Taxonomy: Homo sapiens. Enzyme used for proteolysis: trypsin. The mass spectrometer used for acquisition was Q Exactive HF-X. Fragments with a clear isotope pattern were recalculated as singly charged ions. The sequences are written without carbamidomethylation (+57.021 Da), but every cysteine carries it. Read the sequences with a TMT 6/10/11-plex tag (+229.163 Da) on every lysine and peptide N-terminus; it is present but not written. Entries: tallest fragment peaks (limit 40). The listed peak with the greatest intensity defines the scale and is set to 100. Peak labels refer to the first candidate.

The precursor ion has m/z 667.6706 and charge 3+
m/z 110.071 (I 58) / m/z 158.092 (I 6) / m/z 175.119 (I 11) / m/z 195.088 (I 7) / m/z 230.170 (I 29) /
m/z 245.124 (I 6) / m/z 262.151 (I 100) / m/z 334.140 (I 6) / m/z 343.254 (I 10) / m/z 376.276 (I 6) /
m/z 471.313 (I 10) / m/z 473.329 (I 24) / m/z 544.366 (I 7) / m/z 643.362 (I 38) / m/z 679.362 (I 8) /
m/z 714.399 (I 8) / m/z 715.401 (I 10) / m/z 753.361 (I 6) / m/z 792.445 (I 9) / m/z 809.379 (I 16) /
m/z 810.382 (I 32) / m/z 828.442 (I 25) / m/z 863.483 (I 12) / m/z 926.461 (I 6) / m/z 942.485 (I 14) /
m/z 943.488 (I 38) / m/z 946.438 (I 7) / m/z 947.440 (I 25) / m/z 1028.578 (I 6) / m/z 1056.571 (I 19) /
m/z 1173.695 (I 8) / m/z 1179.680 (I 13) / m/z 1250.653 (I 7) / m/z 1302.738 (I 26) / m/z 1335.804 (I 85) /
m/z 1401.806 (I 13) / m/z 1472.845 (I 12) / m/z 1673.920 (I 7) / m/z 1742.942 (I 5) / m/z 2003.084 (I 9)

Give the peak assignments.
m/z 175.12: y1
m/z 262.15: y2
m/z 809.38: y7
m/z 946.44: y8
m/z 343.25: b1
m/z 471.31: b2
m/z 643.36: b4
m/z 714.40: b5
m/z 828.44: b6
m/z 942.49: b7
m/z 158.09: y1-NH3
m/z 245.12: y2-NH3
m/z 195.09: HG internal
m/z 334.14: GFE internal
m/z 110.07: Imm-H
m/z 230.17: cleaved tag

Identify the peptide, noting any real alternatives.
{"LQGDANNLHGFEVDSR": 0.99}

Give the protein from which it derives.
DNA-directed RNA polymerases I, II, and III subunit RPABC3 (POLR2H, P52434), residues 125 to 140.

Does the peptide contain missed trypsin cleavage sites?
Zero missed sites.